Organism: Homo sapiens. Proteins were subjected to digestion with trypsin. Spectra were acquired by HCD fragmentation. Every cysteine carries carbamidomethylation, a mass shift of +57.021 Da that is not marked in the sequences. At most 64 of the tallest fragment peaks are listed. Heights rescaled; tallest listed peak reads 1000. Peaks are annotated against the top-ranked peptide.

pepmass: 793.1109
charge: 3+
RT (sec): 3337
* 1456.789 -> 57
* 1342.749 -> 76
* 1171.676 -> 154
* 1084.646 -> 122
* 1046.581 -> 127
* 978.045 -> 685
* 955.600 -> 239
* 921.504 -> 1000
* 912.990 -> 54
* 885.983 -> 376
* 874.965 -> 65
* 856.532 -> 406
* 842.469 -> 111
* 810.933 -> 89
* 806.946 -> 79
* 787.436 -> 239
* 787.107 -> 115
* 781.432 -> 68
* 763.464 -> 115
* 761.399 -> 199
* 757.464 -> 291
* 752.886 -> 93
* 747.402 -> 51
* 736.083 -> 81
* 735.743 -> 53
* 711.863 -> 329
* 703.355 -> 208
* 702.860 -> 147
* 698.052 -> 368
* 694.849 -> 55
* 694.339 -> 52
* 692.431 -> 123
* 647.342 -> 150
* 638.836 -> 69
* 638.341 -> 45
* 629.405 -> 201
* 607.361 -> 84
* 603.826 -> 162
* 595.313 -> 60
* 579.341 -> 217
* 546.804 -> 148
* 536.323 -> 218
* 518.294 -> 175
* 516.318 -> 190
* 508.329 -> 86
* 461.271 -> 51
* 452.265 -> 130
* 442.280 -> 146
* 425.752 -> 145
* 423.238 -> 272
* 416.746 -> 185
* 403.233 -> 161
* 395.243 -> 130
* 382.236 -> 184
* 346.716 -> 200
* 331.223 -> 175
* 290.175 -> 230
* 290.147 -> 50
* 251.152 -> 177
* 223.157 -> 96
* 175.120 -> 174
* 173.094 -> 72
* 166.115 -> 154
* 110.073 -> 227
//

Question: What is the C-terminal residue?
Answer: Arginine, R.

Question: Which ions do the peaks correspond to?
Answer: 175.120 = y1 | 290.147 = y2 | 403.233 = y3 | 516.318 = y4 | 629.405 = y5 | 757.464 = y6 | 856.532 = y7 | 955.600 = y8 | 1084.646 = y9 | 1171.676 = y10 | 1342.749 = y12 | 1456.789 = y13 | 442.280 = b4 | 579.341 = b5 | 290.175 = b5++ | 692.431 = b6 | 346.716 = b6++ | 763.464 = b7 | 382.236 = b7++ | 425.752 = b8++ | 461.271 = b9++ | 518.294 = b10++ | 546.804 = b11++ | 603.826 = b12++ | 647.342 = b13++ | 711.863 = b14++ | 761.399 = b15++ | 810.933 = b16++ | 874.965 = b17++ | 416.746 = b8-H2O++ | 452.265 = b9-H2O++ | 595.313 = b12-NH3++ | 638.341 = b13-H2O++ | 702.860 = b14-H2O++ | 703.355 = b14-NH3++ | 752.886 = b15-NH3++ | 787.107 = parent-H2O+++ | 787.436 = parent-NH3+++ | 173.094 = int TA | 223.157 = int LH-CO | 251.152 = int LH | 423.238 = int TALH | 110.073 = imm(H)

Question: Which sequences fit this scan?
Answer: RTALHLASANGNSEVVQLLLDR, 90%

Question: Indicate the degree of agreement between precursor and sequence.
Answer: m/z (calc) = 793.1031; error = +9.9 ppm.

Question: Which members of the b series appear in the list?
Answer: b4, b5, b6, b7, b8, b9, b10, b11, b12, b13, b14, b15, b16 and b17.

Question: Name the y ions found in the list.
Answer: y1, y2, y3, y4, y5, y6, y7, y8, y9, y10, y12 and y13.